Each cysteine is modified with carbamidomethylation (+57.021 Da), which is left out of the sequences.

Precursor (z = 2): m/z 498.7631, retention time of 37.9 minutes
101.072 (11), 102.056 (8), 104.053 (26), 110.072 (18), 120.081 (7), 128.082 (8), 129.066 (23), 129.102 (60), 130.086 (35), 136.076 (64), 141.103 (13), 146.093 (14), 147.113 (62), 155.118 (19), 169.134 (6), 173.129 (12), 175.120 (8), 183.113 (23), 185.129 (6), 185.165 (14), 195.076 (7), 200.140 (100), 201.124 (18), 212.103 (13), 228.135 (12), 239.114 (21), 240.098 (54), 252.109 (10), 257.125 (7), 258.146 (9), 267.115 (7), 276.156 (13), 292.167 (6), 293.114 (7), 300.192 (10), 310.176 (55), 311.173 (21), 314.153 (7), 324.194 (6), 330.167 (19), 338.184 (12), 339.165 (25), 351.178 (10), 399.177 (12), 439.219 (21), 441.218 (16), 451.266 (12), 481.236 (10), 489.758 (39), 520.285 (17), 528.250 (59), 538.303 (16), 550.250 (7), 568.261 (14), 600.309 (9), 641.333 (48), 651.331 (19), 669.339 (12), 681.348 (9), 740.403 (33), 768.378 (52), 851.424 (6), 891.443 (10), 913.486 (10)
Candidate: QQVLSMYK (99%)
Modifications: none; Bonds covered: 6 of 7; Residues the ladder does not order: none
Matched peaks: y1 = 147.113, y2 = 310.176, y3 = 441.218, y4 = 528.250, y5 = 641.333, y6 = 740.403, b2 = 257.125, y1-H2O = 129.102, y1-NH3 = 130.086, y2-H2O = 292.167, b2-H2O = 239.114, b2-NH3 = 240.098, b3-H2O = 338.184, b3-NH3 = 339.165, b4-H2O = 451.266, b5-H2O = 538.303, b6-H2O = 669.339, a1 = 101.072, parent-H2O 2+ = 489.758, int LS-CO = 173.129, int LS-H2O = 183.113, int QV-CO = 200.140, int LS = 201.124, int QV = 228.135, int VLS = 300.192, imm. M = 104.053, imm. Y = 136.076

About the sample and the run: Proteins were subjected to digestion with trypsin. Precursors were fragmented using HCD; instrument: Q Exactive.